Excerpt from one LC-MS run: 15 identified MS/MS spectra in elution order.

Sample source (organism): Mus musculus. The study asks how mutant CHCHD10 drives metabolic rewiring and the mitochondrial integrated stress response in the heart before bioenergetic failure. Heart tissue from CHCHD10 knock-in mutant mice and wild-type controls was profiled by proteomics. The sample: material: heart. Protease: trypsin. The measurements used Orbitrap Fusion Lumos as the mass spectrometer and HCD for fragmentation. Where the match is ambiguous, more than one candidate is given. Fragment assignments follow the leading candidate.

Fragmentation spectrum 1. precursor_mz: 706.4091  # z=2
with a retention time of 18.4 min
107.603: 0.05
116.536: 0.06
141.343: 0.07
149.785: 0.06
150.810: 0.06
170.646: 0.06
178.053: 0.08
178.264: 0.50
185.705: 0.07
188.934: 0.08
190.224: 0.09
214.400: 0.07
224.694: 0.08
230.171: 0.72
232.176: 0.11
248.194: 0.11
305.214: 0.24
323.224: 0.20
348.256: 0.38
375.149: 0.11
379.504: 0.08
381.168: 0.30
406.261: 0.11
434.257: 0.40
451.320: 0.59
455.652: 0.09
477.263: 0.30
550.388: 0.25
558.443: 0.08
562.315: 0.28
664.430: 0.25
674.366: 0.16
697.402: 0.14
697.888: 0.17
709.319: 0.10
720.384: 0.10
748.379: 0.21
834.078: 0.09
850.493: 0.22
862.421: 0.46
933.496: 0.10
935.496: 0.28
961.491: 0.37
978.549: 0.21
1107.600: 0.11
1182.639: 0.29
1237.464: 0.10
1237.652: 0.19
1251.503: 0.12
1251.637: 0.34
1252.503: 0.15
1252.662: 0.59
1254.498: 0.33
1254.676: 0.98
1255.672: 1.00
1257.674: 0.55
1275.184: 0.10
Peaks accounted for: 451.320 y(1) +K(+304.21); 550.388 y(2) +V; 664.430 y(3) +N; 850.493 y(5) +GE; 978.549 y(6) +Q; 434.257 b(1) +(+304.21)-E; 562.315 b(2) +Q; 748.379 b(4) +GE; 862.421 b(5) +N; 961.491 b(6) +V; 406.261 a(1); 720.384 a(4); 933.496 a(6); 697.402 p-H2O²⁺; 697.888 p-NH3²⁺; 305.214 whole tag
Proposed peptide: (+304.21)-EQGENVK(+304.21), 99%
Molecular formula: C48[13C]14H104N12[15N]4O20

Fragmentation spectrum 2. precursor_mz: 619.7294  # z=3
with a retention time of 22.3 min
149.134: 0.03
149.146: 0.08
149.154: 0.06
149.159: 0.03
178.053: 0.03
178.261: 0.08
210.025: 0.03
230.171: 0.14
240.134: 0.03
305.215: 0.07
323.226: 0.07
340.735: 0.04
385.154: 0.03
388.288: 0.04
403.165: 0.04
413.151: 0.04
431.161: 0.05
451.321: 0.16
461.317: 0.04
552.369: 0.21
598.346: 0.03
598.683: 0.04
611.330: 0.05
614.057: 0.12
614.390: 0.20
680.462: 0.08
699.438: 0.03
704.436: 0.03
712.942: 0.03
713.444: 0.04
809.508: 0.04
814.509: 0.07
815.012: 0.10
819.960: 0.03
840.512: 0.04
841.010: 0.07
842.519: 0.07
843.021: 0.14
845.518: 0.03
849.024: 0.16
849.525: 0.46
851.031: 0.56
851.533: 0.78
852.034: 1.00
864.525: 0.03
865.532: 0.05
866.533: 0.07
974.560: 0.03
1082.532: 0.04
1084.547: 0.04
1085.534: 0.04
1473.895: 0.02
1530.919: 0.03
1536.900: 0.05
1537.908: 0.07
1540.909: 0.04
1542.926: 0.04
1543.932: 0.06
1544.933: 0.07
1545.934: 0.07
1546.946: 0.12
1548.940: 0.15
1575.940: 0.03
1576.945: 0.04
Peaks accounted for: 451.321 y(1) +K(+304.21); 461.317 b(1) +(+304.21)-R; 323.226 b(3)²⁺ +IA; 845.518 b(5) +AE; 974.560 b(6) +E; 614.057 p-NH3³⁺; 305.215 whole tag; 614.390 p-NH3³⁺+i
Proposed peptide: (+304.21)-RIAAEEK(+304.21)K(+304.21), 90%
Molecular formula: C64[13C]21H148N16[15N]6O22

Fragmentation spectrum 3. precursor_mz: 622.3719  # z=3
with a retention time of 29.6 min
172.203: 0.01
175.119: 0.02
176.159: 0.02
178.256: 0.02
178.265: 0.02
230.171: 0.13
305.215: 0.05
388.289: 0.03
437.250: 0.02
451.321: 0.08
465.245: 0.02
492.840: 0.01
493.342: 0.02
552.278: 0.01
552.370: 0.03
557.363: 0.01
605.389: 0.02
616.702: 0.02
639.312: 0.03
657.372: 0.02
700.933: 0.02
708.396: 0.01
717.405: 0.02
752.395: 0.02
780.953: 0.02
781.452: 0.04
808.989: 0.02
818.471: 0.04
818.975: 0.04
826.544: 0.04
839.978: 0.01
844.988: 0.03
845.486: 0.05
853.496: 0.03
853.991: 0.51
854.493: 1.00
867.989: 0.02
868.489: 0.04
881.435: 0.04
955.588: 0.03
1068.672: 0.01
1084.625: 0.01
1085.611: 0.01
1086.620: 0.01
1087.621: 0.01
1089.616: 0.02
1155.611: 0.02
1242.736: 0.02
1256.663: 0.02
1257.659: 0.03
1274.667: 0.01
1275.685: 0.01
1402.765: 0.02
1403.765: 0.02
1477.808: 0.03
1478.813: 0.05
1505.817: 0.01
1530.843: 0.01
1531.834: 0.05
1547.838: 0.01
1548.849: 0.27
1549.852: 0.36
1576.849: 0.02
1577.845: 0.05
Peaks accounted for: 451.321 y(1) +K(+304.21); 552.370 y(2) +T; 492.840 y(3)²⁺ +K(+304.21); 557.363 y(4)²⁺ +E; 700.933 y(7)²⁺ +SSL; 465.245 b(1) +(+304.21)-C(+57.02); 552.278 b(2) +S; 639.312 b(3) +S; 752.395 b(4) +L; 881.435 b(5) +E; 657.372 b(6)²⁺ +K(+304.21); 605.389 y(5)-NH3²⁺; 437.250 a(1); 616.702 p-NH3³⁺; 305.215 whole tag; 493.342 y(3)²⁺+i
Proposed peptide: (+304.21)-C(+57.02)SSLEK(+304.21)TK(+304.21), 90%
Molecular formula: C62[13C]21H144N14[15N]6O24S

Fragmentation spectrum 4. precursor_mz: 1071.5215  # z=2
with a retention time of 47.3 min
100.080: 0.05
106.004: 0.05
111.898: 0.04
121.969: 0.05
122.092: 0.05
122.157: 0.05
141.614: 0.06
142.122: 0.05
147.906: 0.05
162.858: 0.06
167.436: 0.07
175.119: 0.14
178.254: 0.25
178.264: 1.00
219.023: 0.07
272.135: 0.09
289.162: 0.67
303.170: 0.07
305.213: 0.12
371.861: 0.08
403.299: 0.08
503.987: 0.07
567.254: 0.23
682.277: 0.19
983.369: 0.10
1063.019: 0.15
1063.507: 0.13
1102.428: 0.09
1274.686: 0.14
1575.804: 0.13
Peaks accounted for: 175.119 y(1) +R; 289.162 y(2) +N; 567.254 y(4) +YD; 682.277 y(5) +D; 983.369 y(8) +DAD; 1274.686 b(8); 1575.804 b(11) +ADD; 272.135 y(2)-NH3; 1063.019 p-NH3²⁺; 305.213 whole tag
Proposed peptide: (+304.21)-IRLEEVDDADDYDNR, 90%
Molecular formula: C83[13C]7H141N23[15N]2O35

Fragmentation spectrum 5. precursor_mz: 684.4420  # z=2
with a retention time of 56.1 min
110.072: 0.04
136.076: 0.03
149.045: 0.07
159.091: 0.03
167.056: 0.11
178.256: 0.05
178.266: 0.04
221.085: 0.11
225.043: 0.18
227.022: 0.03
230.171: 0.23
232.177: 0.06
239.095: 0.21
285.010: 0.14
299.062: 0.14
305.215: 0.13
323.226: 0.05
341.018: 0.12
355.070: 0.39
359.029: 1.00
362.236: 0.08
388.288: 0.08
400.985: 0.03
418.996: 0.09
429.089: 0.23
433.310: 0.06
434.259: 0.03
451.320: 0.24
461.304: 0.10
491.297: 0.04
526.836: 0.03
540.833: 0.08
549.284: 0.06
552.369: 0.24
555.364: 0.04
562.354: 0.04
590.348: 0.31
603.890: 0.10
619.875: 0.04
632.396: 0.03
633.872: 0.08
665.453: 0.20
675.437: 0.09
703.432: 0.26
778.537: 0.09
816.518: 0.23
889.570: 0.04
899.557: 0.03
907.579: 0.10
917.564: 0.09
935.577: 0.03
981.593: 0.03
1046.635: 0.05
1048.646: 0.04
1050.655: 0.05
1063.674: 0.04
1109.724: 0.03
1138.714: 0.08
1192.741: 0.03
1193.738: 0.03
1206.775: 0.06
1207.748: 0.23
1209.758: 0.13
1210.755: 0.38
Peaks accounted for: 451.320 y(1) +K(+304.21); 552.369 y(2) +T; 665.453 y(3) +L; 778.537 y(4) +I; 907.579 y(5) +E; 362.236 b(1) +(+304.21)-G; 461.304 b(2) +V; 590.348 b(3) +E; 703.432 b(4) +I; 816.518 b(5) +L; 917.564 b(6) +T; 889.570 y(5)-H2O; 899.557 b(6)-H2O; 433.310 a(2); 562.354 a(3); 675.437 p-H2O²⁺; 305.215 whole tag
Proposed peptide: (+304.21)-GVEILTK(+304.21), 99%
Molecular formula: C50[13C]14H112N10[15N]4O17

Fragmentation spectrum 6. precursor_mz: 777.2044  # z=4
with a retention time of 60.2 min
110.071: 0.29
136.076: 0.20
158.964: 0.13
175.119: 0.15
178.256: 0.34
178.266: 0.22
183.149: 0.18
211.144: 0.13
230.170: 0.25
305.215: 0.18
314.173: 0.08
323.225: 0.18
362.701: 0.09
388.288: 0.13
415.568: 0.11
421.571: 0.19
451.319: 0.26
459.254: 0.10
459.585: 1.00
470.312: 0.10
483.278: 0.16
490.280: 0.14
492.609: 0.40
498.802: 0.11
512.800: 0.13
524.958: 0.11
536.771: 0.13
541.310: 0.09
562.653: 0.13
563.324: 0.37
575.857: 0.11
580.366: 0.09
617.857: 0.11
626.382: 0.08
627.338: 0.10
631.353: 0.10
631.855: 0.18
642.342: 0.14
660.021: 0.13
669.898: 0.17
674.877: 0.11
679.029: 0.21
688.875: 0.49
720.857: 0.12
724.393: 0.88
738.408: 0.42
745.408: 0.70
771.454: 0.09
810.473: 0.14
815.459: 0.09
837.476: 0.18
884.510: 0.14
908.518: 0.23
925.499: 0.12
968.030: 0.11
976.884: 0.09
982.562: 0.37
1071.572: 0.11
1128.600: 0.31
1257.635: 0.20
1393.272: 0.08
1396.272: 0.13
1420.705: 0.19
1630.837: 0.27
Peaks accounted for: 451.319 y(1) +K(+304.21); 580.366 y(2) +E; 810.473 y(4) +MV; 925.499 y(5) +D; 884.510 y(10)²⁺; 470.312 b(3)²⁺ +(+304.21)-TK(+304.21)T; 575.857 b(5)²⁺ +PN; 626.382 b(6)²⁺ +T; 669.898 b(7)²⁺ +S; 305.215 whole tag
Proposed peptide: (+304.21)-TK(+304.21)TPNTSPAELK(+304.21)DMVEK(+304.21), 90%
Molecular formula: C112[13C]28H237N25[15N]8O41S

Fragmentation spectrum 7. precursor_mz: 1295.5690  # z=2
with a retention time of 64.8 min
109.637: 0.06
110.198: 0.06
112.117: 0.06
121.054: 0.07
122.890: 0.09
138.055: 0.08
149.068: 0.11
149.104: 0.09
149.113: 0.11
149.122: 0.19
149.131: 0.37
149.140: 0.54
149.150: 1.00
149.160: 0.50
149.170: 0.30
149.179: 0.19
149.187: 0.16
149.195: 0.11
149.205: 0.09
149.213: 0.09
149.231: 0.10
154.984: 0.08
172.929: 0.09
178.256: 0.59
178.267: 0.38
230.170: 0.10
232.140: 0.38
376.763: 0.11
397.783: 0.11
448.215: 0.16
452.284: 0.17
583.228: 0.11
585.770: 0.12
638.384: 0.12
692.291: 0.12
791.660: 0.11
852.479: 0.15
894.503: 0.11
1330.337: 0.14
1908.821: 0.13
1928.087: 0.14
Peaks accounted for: 232.140 y(2) +GR; 448.215 y(4) +TD; 692.291 y(6) +ED; 452.284 b(1) +(+304.21)-F; 852.479 b(5)
Proposed peptide: (+304.21)-FLESAAADVSDEDEDEDTDGR, 90%
Molecular formula: C99[13C]7H161N25[15N]2O48

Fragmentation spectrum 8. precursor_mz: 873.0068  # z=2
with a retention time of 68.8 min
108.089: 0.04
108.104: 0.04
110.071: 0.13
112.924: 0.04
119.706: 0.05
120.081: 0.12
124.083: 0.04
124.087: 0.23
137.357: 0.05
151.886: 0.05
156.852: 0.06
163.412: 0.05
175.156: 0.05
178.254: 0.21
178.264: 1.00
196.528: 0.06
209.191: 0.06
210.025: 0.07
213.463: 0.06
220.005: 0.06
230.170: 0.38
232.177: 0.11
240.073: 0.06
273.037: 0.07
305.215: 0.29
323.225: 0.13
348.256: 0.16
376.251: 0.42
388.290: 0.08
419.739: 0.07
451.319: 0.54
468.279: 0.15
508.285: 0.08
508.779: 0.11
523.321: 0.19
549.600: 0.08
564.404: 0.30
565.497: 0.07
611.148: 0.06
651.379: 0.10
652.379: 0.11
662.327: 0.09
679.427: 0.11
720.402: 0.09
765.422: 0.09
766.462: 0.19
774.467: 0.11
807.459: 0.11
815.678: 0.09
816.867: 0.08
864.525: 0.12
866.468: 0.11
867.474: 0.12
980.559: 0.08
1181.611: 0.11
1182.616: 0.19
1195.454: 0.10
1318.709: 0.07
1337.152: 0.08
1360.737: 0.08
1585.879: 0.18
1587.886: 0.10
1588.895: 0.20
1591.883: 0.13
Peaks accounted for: 451.319 y(1) +K(+304.21); 564.404 y(2) +L; 679.427 y(3) +D; 766.462 y(4) +S; 376.251 b(1) +(+304.21)-A; 523.321 b(2) +F; 651.379 b(3) +Q; 765.422 b(4) +N; 866.468 b(5) +T; 1181.611 b(8) +LSD; 348.256 a(1); 120.081 immonium F; 305.215 whole tag; 867.474 b(5)+i
Proposed peptide: (+304.21)-AFQNTLSDLK(+304.21), 99%
Molecular formula: C66[13C]14H131N15[15N]4O23

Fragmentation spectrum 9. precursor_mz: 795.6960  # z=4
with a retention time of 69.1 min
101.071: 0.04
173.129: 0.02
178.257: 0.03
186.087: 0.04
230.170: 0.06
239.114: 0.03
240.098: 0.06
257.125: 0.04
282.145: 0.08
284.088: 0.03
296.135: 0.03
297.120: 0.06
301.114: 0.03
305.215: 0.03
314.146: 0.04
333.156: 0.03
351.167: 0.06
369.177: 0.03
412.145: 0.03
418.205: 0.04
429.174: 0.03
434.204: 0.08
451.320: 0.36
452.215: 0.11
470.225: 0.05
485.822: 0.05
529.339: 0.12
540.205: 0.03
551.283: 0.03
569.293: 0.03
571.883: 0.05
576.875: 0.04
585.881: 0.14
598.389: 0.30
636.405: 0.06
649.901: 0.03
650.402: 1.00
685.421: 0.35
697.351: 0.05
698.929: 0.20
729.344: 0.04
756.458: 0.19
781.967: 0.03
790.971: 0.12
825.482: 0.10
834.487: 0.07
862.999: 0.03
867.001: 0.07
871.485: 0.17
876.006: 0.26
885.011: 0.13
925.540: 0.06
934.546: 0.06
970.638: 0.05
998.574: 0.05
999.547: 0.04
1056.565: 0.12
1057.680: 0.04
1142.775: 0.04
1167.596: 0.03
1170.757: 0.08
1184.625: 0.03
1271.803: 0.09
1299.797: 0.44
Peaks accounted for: 451.320 y(1) +K(+304.21); 598.389 y(2) +F; 685.421 y(3) +S; 756.458 y(4) +A; 871.485 y(5) +D; 999.547 y(6) +Q; 1056.565 y(7) +G; 1184.625 y(8) +Q; 970.638 b(6); 485.822 b(6)²⁺; 1057.680 b(7) +S; 529.339 b(7)²⁺; 1170.757 b(8) +I; 585.881 b(8)²⁺; 1299.797 b(9) +E; 650.402 b(9)²⁺; 698.929 b(10)²⁺ +P; 790.971 b(12)²⁺ +PS; 834.487 b(13)²⁺ +S; 885.011 b(14)²⁺ +T; 934.546 b(15)²⁺ +V; 998.574 b(16)²⁺ +Q; 1167.596 y(8)-NH3; 576.875 b(8)-H2O²⁺; 781.967 b(12)-H2O²⁺; 825.482 b(13)-H2O²⁺; 876.006 b(14)-H2O²⁺; 925.540 b(15)-H2O²⁺; 1271.803 a(9); 186.087 int(QG); 257.125 int(QQ); 282.145 int(PPS); 301.114 int(GQD); 314.146 int(QQG); 369.177 int(PPSS); 429.174 int(QGQD); 470.225 int(PPSST); 569.293 int(PPSSTV); 101.071 immonium Q; 305.215 whole tag
Proposed peptide: (+304.21)-LRSPVISIEPPSSTVQQGQDASFK(+304.21), 99%
Molecular formula: C128[13C]14H233N33[15N]4O44

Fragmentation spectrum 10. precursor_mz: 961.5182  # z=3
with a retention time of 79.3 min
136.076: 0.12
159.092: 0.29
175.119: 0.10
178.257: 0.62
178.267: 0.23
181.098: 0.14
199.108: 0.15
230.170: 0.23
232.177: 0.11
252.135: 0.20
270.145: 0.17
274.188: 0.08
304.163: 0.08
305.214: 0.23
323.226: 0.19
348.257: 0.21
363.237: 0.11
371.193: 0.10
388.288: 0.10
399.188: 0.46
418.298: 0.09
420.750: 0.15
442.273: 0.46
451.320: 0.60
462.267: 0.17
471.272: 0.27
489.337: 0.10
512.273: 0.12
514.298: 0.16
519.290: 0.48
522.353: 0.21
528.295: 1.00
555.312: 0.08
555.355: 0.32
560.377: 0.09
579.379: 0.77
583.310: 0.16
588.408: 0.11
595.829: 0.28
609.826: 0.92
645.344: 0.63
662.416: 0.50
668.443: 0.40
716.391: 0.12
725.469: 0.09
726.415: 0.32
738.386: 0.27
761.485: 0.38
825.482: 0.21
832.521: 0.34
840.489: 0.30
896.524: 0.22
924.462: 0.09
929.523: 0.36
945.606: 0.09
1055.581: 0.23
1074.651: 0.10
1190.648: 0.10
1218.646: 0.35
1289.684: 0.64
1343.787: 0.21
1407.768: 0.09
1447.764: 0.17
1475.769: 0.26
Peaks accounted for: 451.320 y(1) +K(+304.21); 522.353 y(2) +A; 579.379 y(3) +G; 726.415 y(4) +M(+15.99); 825.482 y(5) +V; 896.524 y(6) +A; 442.273 b(1) +(+304.21)-H; 555.355 b(2) +L; 668.443 b(3) +L; 725.469 b(4) +G; 363.237 b(4)²⁺; 840.489 b(5) +D; 420.750 b(5)²⁺; 471.272 b(6)²⁺ +T; 1055.581 b(7) +N; 528.295 b(7)²⁺; 1218.646 b(8) +Y; 609.826 b(8)²⁺; 1289.684 b(9) +A; 645.344 b(9)²⁺; 1475.769 b(10) +W; 738.386 b(10)²⁺; 662.416 y(4)-CH4SO; 761.485 y(5)-CH4SO; 832.521 y(6)-CH4SO; 945.606 y(7)-CH4SO; 1074.651 y(8)-CH4SO; 1343.787 y(11)-CH4SO; 462.267 b(6)-H2O²⁺; 519.290 b(7)-H2O²⁺; 1190.648 a(8); 1447.764 a(10); 181.098 int(PT-H2O); 199.108 int(PT); 252.135 int(PTA-H2O); 270.145 int(PTA); 399.188 int(PTAE); 512.273 int(PTAEI); 583.310 int(PTAEIA); 136.076 immonium Y; 159.092 immonium W; 305.214 whole tag
Proposed peptide: (+304.21)-HLLGDTNYAWPTAEIAVM(+15.99)GAK(+304.21), 99%
Molecular formula: C118[13C]14H206N28[15N]4O37S

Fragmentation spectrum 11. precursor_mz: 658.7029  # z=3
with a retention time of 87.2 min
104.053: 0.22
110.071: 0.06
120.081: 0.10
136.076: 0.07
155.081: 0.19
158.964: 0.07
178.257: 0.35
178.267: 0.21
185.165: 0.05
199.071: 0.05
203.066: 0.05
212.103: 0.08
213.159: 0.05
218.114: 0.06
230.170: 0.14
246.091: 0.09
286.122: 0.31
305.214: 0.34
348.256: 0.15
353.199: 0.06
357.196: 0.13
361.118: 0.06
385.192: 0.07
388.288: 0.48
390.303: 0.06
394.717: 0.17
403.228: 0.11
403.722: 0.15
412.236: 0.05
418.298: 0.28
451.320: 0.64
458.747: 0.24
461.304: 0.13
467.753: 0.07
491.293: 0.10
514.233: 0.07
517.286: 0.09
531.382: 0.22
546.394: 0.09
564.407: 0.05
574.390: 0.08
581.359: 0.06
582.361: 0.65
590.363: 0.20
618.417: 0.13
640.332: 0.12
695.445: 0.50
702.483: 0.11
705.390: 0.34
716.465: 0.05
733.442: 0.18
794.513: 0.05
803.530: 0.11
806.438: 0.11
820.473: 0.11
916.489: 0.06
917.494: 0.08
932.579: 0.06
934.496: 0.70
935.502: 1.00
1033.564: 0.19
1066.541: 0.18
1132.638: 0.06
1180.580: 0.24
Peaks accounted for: 451.320 y(1) +K(+304.21); 582.361 y(2) +M; 695.445 y(3) +L; 794.513 y(4) +V; 418.298 b(1) +(+304.21)-L; 531.382 b(2) +L; 618.417 b(3) +S; 733.442 b(4) +D; 820.473 b(5) +S; 935.502 b(6) +D; 1066.541 b(7) +M; 1180.580 b(8) +N; 917.494 b(6)-H2O; 390.303 a(1); 361.118 int(DMN); 104.053 immonium M; 305.214 whole tag
Proposed peptide: (+304.21)-LLSDSDMNVLMK(+304.21), 99%
Molecular formula: C73[13C]14H150N16[15N]4O26S2

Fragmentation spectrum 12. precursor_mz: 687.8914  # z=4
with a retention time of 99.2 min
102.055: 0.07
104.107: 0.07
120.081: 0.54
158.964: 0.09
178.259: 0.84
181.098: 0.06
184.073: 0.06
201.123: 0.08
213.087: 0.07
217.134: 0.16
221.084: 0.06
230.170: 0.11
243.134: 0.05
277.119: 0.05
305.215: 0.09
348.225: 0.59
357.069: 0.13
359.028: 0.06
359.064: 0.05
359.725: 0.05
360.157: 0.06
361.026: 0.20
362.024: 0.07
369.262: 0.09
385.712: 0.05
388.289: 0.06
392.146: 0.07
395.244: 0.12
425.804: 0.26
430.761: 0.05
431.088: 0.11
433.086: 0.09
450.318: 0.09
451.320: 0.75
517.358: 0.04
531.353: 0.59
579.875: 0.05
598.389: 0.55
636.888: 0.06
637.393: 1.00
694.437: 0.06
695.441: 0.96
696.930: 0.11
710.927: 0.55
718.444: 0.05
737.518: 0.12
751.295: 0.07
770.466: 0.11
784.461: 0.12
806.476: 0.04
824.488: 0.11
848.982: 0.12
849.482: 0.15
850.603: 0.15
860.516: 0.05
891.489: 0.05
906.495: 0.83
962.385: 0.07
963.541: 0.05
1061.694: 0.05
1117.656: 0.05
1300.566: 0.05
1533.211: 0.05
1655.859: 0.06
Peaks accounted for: 451.320 y(1) +K(+304.21); 598.389 y(2) +F; 695.441 y(3) +P; 348.225 y(3)²⁺; 824.488 y(4) +E; 737.518 b(1) +(+304.21)-K(+304.21); 369.262 b(1)²⁺; 850.603 b(2) +I; 425.804 b(2)²⁺; 1061.694 b(4) +PN; 531.353 b(4)²⁺; 579.875 b(5)²⁺ +P; 637.393 b(6)²⁺ +D; 710.927 b(7)²⁺ +F; 784.461 b(8)²⁺ +F; 848.982 b(9)²⁺ +E; 906.495 b(10)²⁺ +D; 806.476 y(4)-H2O; 213.087 int(PD); 243.134 int(LE); 277.119 int(FE); 360.157 int(PDF); 392.146 int(FED); 751.295 int(PDFFED); 102.055 immonium E; 120.081 immonium F; 305.215 whole tag; 849.482 b(9)²⁺+i
Proposed peptide: (+304.21)-K(+304.21)IPNPDFFEDLEPFK(+304.21), 99%
Molecular formula: C112[13C]21H201N21[15N]6O34

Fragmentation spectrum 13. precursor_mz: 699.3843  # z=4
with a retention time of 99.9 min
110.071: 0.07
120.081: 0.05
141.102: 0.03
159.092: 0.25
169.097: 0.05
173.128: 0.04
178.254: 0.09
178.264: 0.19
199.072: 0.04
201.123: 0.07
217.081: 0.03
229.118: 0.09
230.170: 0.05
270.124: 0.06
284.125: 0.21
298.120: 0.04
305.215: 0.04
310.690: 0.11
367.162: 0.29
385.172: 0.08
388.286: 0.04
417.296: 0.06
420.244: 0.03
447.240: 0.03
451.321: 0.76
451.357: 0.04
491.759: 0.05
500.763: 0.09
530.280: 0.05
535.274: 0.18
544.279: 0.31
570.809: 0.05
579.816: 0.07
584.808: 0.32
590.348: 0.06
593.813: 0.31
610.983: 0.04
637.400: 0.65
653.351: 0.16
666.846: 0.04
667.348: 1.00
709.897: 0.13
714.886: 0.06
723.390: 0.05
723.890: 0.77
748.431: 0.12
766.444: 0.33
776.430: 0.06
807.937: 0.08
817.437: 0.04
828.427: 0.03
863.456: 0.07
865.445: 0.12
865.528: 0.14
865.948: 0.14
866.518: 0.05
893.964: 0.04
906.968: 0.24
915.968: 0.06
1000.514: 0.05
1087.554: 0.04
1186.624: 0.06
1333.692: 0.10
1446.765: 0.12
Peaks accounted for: 451.321 y(1) +K(+304.21); 637.400 y(2) +W; 766.444 y(3) +E; 420.244 b(1) +(+304.21)-D; 590.348 b(3) +GL; 776.430 b(4) +W; 863.456 b(5) +S; 1000.514 b(6) +H; 500.763 b(6)²⁺; 1087.554 b(7) +S; 544.279 b(7)²⁺; 1186.624 b(8) +V; 593.813 b(8)²⁺; 1333.692 b(9) +F; 667.348 b(9)²⁺; 1446.765 b(10) +L; 723.890 b(10)²⁺; 807.937 b(12)²⁺ +PA; 865.445 b(13)²⁺ +D; 915.968 b(14)²⁺ +T; 310.690 y(2)-NH3²⁺; 748.431 y(3)-H2O; 491.759 b(6)-H2O²⁺; 535.274 b(7)-H2O²⁺; 584.808 b(8)-H2O²⁺; 714.886 b(10)-H2O²⁺; 906.968 b(14)-H2O²⁺; 141.102 int(PA-CO); 169.097 int(PA); 173.128 int(TV-CO); 199.072 int(DT-H2O); 201.123 int(TV); 217.081 int(DT); 229.118 int(VE); 284.125 int(PAD); 385.172 int(PADT); 110.071 immonium H; 120.081 immonium F; 159.092 immonium W; 305.215 whole tag; 865.948 b(13)²⁺+i
Proposed peptide: (+304.21)-DGLWSHSVFLPADTVVEWK(+304.21), 99%
Molecular formula: C119[13C]14H198N26[15N]4O35

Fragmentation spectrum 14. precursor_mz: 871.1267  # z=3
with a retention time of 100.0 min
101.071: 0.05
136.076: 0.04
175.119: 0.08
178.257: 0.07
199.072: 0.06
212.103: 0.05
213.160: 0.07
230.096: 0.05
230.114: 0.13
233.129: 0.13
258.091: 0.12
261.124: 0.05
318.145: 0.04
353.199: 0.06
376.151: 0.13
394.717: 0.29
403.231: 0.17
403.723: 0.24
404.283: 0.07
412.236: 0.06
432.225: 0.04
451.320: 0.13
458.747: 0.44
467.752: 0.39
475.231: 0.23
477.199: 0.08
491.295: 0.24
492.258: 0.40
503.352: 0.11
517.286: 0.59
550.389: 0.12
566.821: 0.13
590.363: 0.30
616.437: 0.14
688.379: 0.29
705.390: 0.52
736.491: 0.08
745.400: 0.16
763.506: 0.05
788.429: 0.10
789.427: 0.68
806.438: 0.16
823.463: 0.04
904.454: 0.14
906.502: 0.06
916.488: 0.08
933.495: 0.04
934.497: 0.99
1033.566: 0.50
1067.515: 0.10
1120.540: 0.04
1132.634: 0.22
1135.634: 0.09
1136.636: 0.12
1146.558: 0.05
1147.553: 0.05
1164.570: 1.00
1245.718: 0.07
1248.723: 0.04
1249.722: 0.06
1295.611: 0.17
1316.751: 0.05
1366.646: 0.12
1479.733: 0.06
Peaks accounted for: 175.119 y(1) +R; 492.258 y(4) +PGY; 688.379 y(6) +PV; 789.427 y(7) +T; 904.454 y(8) +D; 1067.515 y(9) +Y; 1164.570 y(10) +P; 1295.611 y(11) +M; 1366.646 y(12) +A; 1479.733 y(13) +L; 491.295 b(1) +(+304.21)-W; 590.363 b(2) +V; 705.390 b(3) +D; 806.438 b(4) +T; 934.497 b(5) +Q; 1033.566 b(6) +V; 1132.634 b(7) +V; 1245.718 b(8) +L; 1316.751 b(9) +A; 475.231 y(4)-NH3; 1146.558 y(10)-H2O; 1147.553 y(10)-NH3; 788.429 b(4)-H2O; 916.488 b(5)-H2O; 906.502 a(5); 212.103 int(TQ-H2O); 213.160 int(VL); 230.114 int(TQ); 233.129 int(PY-CO); 261.124 int(PY); 318.145 int(PGY); 376.151 int(PYD); 477.199 int(PYDT); 101.071 immonium Q; 136.076 immonium Y
Proposed peptide: (+304.21)-WVDTQVVLAMPYDTPVPGYR, 99%
Molecular formula: C115[13C]7H184N26[15N]2O33S
Likely also present: (+304.21)-VVIFQEDIPC(+57.02)PASLSVVK(+304.21) (3+, m/z 870.50): 451.320 y(1); 503.352 b(2); 550.389 y(2); 616.437 b(3); 736.491 y(4); 763.506 b(4); 1135.634 b(7); 1248.723 b(8)

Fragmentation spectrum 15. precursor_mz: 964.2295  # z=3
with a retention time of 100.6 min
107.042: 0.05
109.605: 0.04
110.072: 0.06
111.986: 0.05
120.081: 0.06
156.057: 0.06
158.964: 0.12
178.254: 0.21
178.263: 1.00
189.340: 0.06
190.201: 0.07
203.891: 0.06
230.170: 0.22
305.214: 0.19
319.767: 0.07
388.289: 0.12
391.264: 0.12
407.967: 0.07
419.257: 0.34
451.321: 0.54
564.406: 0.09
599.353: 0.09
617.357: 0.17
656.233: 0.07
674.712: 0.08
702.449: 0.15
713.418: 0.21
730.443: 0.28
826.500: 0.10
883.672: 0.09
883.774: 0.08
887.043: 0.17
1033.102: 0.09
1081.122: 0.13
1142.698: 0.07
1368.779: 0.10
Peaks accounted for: 451.321 y(1) +K(+304.21); 713.418 y(3) +FD; 826.500 y(4) +I; 1081.122 y(13)²⁺; 419.257 b(1) +(+304.21)-N; 617.357 b(3) +PT; 730.443 b(4) +I; 887.043 b(11)²⁺; 1033.102 b(13)²⁺ +YE; 599.353 b(3)-H2O; 391.264 a(1); 702.449 a(4); 120.081 immonium F; 305.214 whole tag
Proposed peptide: (+304.21)-NPTIPLK(+304.21)SELAYEIFDK(+304.21), 90%
Molecular formula: C116[13C]21H219N23[15N]6O37